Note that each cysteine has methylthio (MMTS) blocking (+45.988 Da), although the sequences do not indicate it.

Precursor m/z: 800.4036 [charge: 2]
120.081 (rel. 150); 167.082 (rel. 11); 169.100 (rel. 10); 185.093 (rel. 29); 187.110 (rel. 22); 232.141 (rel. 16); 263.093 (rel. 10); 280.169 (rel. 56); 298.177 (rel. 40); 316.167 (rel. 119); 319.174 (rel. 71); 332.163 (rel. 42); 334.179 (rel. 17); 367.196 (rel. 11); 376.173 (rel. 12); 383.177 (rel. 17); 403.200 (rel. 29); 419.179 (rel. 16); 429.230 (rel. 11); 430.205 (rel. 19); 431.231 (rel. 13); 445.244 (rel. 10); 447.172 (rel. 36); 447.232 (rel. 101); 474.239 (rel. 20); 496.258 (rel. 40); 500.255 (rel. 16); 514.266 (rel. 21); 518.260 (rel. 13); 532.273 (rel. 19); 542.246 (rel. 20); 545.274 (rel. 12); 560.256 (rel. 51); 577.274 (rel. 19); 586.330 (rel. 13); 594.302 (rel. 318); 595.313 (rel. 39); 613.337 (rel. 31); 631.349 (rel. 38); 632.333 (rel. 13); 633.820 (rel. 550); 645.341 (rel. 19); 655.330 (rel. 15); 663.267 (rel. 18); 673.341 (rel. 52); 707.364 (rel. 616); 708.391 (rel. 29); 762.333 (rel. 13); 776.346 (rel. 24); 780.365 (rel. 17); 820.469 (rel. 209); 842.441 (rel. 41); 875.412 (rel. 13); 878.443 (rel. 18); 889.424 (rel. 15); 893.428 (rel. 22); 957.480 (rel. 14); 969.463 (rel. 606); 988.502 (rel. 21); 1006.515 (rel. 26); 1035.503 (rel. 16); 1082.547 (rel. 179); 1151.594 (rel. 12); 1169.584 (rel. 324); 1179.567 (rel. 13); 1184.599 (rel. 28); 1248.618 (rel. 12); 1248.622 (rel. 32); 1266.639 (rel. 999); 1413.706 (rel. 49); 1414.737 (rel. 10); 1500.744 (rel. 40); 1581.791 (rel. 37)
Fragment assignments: 232.14 -> y2; 319.17 -> y3; 447.23 -> y4; 594.30 -> y5; 820.47 -> y7; 969.46 -> y8; 1082.55 -> y9; 1169.58 -> y10; 1266.64 -> y11; 633.82 -> y11 2+; 1413.71 -> y12; 1500.74 -> y13; 187.11 -> b2; 334.18 -> b3; 431.23 -> b4; 518.26 -> b5; 631.35 -> b6; 893.43 -> b8; 1006.52 -> b9; 430.21 -> y4-NH3; 577.27 -> y5-NH3; 1248.62 -> y11-H2O; 169.10 -> b2-H2O; 316.17 -> b3-H2O; 500.26 -> b5-H2O; 613.34 -> b6-H2O; 762.33 -> b7-H2O; 875.41 -> b8-H2O; 988.50 -> b9-H2O; 167.08 -> int(PS-H2O); 185.09 -> int(PS); 263.09 -> int(LC); 280.17 -> int(PSL-H2O); 298.18 -> int(PSL); 332.16 -> int(SFP); 376.17 -> int(LCL); 445.24 -> int(FPSL); 447.17 -> int(PSLC); 560.26 -> int(PSLCL); 673.34 -> int(PSLCLL); 120.08 -> F immonium; 595.31 -> y5 M+1
Interpretation: VSFPSLCLLFQSGR
How sure: almost certain
Could also be: -
Formula: C72H114N18O19S2
Theoretical neutral mass: 1598.7949 Da
Mass error: -1.4 ppm
Taxon: Trypanosoma brucei
Neutral mass: 1598.793 Da

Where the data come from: The sample analysed here came from Trypanosoma brucei. Conditions of this sample: genotype: PIH1D1 RNAi knockdown. The protease here was trypsin. Acquisition instrument: TripleTOF 5600.